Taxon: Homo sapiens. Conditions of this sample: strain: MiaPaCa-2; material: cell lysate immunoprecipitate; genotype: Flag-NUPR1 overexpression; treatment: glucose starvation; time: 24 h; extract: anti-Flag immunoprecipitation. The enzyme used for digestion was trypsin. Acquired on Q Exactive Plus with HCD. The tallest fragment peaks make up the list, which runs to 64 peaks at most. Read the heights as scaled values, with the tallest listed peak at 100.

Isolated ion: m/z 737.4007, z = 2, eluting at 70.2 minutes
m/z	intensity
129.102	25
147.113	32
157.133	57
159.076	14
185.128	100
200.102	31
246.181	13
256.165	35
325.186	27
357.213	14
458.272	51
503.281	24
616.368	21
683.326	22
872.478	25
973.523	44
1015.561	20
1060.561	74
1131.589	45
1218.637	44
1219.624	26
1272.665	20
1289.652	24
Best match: LAASASTQQLQEVK [0.99]
Chemical formula: C62H108N18O23
Theoretical neutral mass: 1472.7835 Da
Intensity explained: 78%
Bonds covered: 10 of 13
Precursor neutral mass: 1472.787 Da
Stretches of unproven order: L1-A2, Q11-E12
Explained peaks: y1-H2O = 129.102, y1 = 147.113, a2 = 157.133, int. AS = 159.076, b2 = 185.128, y2 = 246.181, b3 = 256.165, b4-H2O = 325.186, y3-H2O = 357.213, y4 = 503.281, y5 = 616.368, y7 = 872.478, y8 = 973.523, y9 = 1060.561, y10 = 1131.589, y11 = 1218.637, y12 = 1289.652